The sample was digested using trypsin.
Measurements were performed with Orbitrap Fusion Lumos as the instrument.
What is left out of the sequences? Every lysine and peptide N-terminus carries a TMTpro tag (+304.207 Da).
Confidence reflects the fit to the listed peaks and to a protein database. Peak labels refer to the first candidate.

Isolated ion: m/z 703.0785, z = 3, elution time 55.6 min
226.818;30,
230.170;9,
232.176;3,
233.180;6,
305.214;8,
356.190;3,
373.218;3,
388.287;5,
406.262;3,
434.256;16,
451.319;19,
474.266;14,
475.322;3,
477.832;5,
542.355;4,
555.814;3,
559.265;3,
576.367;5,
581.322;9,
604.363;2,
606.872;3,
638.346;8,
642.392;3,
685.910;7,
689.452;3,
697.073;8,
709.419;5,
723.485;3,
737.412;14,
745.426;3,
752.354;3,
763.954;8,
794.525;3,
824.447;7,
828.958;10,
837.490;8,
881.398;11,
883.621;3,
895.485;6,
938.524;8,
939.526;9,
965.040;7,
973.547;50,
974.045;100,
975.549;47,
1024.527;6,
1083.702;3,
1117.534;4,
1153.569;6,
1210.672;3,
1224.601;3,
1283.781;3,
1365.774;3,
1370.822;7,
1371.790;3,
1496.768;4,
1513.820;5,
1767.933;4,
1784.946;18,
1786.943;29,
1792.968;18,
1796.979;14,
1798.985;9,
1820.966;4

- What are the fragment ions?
  y1 451.319, y2 883.621, y3^2 477.832, y4 1083.702, y4^2 542.355, y5^2 606.872, y6 1283.781, y6^2 642.392, y7 1370.822, y7^2 685.910, y9^2 763.954, y10^2 837.490, b1 434.256, b2 581.322, b3 638.346, b4 737.412, b5 824.447, b6 895.485, b7 1024.527, b8 1153.569, b9 1224.601, b10^2 828.958, a1 406.262, a4 709.419, prec-H2O^3 697.073, tag ion 305.214

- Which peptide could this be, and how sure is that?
  EFGVSAEEAKK
Confidence: 0.99
Looks chimeric with: GITINTSHVEYDTPTR (3+, m/z 703.37): y3 373.218, y4 474.266, b2 475.322, b3 576.367, b4 689.452, y6 752.354, y7 881.398